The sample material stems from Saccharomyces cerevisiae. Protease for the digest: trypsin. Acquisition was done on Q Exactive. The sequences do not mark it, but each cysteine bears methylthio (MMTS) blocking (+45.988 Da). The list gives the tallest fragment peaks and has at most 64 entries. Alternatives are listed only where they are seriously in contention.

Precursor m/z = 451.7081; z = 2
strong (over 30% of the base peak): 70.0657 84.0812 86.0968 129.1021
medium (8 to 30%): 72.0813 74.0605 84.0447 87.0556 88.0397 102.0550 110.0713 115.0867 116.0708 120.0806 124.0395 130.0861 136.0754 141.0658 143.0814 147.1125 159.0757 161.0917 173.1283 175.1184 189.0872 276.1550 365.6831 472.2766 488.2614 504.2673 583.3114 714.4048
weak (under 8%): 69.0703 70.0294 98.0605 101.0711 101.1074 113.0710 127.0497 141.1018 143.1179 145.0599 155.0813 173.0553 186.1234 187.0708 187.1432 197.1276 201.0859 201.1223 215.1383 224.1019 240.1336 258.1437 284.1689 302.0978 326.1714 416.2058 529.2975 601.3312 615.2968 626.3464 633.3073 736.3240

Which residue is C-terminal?
It is lysine (K).

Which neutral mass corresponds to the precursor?
Taking the proton mass 1.00728 off the m/z and then multiplying by 2 gives 901.402 Da.

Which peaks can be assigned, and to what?
70.0657 = imm. P; 84.0447 = imm. E-H2O; 84.0812 = imm. K-NH3; 86.0968 = imm. L/I; 88.0397 = a(1); 101.1074 = imm. K; 102.0550 = imm. E; 129.1021 = y(1)-H2O; 130.0861 = y(1)-NH3; 145.0599 = a(2); 147.1125 = y(1); 173.0553 = b(2); 258.1437 = y(2)-H2O; 276.1550 = y(2); 365.6831 = y(6)(2+); 504.2673 = y(4); 615.2968 = y(5)-H2O; 633.3073 = y(5)

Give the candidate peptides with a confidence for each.
1. DGPEDLEK (prob. 99%)

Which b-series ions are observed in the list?
b2.

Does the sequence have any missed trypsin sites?
Zero.

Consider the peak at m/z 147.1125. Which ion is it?
The signal at m/z 147.1125 is annotated y(1): the last residue (K), charge 1+.

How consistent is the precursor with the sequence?
Since the calculated m/z is 451.7087, the error works out to -1.4 ppm.